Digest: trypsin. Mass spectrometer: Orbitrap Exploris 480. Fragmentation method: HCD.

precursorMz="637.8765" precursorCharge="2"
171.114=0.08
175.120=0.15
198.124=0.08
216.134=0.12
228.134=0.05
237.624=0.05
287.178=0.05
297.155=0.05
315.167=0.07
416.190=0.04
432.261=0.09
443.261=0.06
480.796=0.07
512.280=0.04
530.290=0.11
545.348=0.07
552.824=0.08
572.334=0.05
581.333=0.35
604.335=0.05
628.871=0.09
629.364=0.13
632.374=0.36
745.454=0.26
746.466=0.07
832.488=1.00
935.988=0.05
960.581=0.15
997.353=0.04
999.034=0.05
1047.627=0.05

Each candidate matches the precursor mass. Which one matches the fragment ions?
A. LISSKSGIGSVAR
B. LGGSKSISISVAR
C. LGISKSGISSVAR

Choose B, LGGSKSISISVAR. Ion types: b and y; matched: 3 for A, 16 for B and 6 for C.

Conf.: confident
Explained peaks: b2 at 171.11; y1 at 175.12; internal-SK-H2O at 198.12; internal-SK at 216.13; b3 at 228.13; b4-H2O at 297.16; b4 at 315.17; y4 at 432.26; b5 at 443.26; y9++ at 480.80; b6-H2O at 512.28; b6 at 530.29; y5 at 545.35; y11++ at 552.82; y12-H2O++ at 572.33; y12++ at 581.33; p-H2O++ at 628.87; p-NH3++ at 629.36; y6 at 632.37; y7 at 745.45; y8 at 832.49; y9 at 960.58; y10 at 1047.63